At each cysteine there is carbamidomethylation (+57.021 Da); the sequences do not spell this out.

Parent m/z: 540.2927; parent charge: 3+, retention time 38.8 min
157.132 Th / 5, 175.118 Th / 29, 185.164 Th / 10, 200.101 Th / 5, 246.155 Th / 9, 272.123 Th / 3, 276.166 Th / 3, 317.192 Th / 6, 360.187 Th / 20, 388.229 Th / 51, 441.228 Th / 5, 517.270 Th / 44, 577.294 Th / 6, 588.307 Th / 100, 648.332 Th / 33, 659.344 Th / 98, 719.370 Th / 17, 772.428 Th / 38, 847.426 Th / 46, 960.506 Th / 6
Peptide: KSTPYAAQLAAEAAAR
Confidence: near certain
Next best: nothing close
Elemental formula: C70H115N21O23
Precursor mass error: +5.4 ppm
Share of listed intensity explained: 96%
Backbone bonds with an ion: 11 of 15
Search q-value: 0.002
Precursor neutral mass: 1617.856 Da
Order not shown by the fragments: K1-Y5
Assignments:
175.12 y1
200.10 AQ internal
246.16 y2
272.12 AAE internal
317.19 y3
360.19 b7²⁺
388.23 y4
517.27 y5
577.29 b5
588.31 y6
648.33 b6
659.34 y7
719.37 b7
772.43 y8
847.43 b8
960.51 b9

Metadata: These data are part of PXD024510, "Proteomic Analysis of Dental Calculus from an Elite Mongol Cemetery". Conditions of this sample: organism: Homo sapiens; material: dental calculus (archaeological); extract: SP3 protein extraction, trypsin digest. The digestion used trypsin. Tandem mass spectra were obtained on Q Exactive.